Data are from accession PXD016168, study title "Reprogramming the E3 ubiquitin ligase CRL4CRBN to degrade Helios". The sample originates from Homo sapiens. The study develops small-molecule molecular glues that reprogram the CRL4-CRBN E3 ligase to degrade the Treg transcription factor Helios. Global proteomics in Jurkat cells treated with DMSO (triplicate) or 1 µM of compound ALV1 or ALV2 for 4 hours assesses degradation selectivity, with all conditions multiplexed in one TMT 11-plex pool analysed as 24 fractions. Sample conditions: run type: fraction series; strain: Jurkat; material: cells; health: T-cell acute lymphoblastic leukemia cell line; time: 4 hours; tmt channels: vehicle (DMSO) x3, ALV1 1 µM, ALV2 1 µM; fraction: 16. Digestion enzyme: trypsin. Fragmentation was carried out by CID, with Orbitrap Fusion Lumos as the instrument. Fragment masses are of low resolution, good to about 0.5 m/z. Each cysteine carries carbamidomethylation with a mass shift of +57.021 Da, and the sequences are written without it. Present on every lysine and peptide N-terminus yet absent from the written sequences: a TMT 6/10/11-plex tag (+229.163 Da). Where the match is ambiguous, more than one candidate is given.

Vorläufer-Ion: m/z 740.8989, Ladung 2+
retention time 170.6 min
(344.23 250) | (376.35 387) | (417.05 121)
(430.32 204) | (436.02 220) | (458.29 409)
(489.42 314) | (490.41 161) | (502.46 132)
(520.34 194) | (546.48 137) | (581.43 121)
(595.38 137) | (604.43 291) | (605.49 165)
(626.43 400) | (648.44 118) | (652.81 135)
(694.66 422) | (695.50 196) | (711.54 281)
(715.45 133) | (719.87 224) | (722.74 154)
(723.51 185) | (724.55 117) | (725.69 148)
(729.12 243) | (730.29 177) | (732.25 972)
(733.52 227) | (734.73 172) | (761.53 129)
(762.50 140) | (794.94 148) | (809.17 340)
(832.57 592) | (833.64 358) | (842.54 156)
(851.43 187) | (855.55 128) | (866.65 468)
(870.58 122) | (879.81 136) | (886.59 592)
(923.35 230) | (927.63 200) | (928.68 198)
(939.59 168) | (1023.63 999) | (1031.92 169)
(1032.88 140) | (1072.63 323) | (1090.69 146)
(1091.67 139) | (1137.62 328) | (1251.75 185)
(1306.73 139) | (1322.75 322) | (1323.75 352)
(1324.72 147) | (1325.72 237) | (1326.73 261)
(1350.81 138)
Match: NNPALFWFSR
How sure: 99%
Mods: only the fixed ones; Explained intensity: 31%; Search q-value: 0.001; Source protein: Inositol 1,4,5-trisphosphate-gated calcium channel ITPR2 (ITPR2, Q14571); Location: 2215-2224; Protein's organism: Homo sapiens; Observed mass: 1479.783 Da; Residues the ladder does not order: P3-A4, L5-F6, F8-S9
Ion assignments: 1023.63 = y8; 732.25 = p-H2O²⁺; 886.59 = b6; 458.29 = b2; 626.43 = b4; 1137.62 = y9; 1072.63 = b7; 344.23 = b1; 430.32 = a2; 1306.73 = b9; 595.38 = y4; 855.55 = y6